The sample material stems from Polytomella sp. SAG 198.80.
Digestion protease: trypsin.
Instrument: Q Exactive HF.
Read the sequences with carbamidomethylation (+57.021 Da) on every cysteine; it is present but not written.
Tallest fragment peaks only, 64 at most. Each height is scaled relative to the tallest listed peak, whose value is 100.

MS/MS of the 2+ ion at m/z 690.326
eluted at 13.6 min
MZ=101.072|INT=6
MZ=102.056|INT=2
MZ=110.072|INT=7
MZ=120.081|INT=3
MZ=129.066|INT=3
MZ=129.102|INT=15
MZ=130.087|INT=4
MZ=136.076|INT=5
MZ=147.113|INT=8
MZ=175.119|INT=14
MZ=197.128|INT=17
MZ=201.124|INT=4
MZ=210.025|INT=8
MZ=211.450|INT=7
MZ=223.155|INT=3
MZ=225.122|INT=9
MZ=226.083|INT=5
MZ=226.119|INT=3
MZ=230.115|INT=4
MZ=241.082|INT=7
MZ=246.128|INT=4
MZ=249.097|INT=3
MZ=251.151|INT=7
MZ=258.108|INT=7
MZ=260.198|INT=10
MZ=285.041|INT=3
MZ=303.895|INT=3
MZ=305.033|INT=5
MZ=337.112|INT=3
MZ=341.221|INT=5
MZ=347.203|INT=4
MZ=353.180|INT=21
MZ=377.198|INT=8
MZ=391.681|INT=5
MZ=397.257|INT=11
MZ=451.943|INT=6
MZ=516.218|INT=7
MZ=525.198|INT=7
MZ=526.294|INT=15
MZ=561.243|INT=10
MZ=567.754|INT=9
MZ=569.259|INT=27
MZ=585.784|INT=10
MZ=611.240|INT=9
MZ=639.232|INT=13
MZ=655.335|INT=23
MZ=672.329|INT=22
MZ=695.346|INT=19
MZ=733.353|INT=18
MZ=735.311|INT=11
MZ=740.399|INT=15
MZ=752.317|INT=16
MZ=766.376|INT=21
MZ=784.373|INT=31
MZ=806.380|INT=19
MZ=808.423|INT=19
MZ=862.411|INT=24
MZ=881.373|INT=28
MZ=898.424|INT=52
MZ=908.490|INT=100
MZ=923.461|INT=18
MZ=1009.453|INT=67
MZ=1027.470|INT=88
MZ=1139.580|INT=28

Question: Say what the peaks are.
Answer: 147.113 y1 +K; 260.198 y2 +L; 397.257 y3 +H; 526.294 y4 +E; 655.335 y5 +E; 784.373 y6 +E; 898.424 y7 +N; 1027.470 y8 +E; 225.122 b2 +(-17.03)-QI; 353.180 b3 +Q; 129.102 y1-H2O; 130.087 y1-NH3; 766.376 y6-H2O; 1009.453 y8-H2O; 569.259 y9-H2O 2+; 197.128 a2; 223.155 int HL-CO; 230.115 int QE-CO; 251.151 int HL; 258.108 int QE; 101.072 Q immonium; 102.056 E immonium; 110.072 H immonium

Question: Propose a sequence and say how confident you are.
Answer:
1) (-17.03)-QIQENEEEHLK (99%)

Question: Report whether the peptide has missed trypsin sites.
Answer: It has none.

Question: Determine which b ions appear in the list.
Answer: b2 and b3.